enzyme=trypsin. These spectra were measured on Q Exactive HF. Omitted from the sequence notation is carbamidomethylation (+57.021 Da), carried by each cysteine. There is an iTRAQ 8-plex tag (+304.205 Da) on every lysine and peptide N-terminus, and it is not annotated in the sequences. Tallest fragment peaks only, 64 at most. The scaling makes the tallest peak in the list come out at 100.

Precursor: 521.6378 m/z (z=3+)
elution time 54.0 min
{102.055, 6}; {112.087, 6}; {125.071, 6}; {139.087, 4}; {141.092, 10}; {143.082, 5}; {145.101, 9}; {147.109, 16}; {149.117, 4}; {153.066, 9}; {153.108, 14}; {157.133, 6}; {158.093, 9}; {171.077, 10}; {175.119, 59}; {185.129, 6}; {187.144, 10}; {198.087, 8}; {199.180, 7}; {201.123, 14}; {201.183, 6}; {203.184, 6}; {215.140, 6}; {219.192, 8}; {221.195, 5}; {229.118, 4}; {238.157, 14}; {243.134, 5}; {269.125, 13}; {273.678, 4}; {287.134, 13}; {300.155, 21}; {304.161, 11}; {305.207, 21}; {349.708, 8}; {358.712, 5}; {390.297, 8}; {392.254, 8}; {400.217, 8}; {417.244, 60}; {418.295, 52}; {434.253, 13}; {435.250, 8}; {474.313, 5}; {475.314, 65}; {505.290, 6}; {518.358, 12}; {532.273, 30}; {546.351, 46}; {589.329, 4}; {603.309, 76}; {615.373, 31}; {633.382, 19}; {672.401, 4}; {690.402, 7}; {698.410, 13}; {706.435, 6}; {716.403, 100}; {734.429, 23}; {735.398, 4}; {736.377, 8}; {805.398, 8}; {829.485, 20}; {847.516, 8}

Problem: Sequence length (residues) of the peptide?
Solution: Residue count: 12.

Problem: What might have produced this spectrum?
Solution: IGASTLLADIER
How sure: 99%

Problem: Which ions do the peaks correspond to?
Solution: 102.055 [imm(E)], 112.087 [imm(R-17)], 157.133 [internal-LA-28], 158.093 [y1-17], 175.119 [y1], 185.129 [internal-LA], 187.144 [internal-TL-28], 201.123 [internal-DI-28], 215.140 [internal-TL], 229.118 [internal-DI], 243.134 [internal-IE], 287.134 [y2-17], 300.155 [internal-LAD], 304.161 [y2], 390.297 [a1], 400.217 [y3-17], 417.244 [y3], 418.295 [b1], 475.314 [b2], 518.358 [a3], 532.273 [y4], 546.351 [b3], 603.309 [y5], 615.373 [b4-18], 633.382 [b4], 706.435 [a5], 716.403 [y6], 734.429 [b5], 829.485 [y7], 847.516 [b6]

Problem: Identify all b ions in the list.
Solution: b1, b2, b3, b4, b5 and b6.

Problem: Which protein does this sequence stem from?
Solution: Deoxyribose-phosphate aldolase (DERA, A0A452GB39), residues 321 to 332 (shared; other genes: 3).

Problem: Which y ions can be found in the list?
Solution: y1, y2, y3, y4, y5, y6 and y7.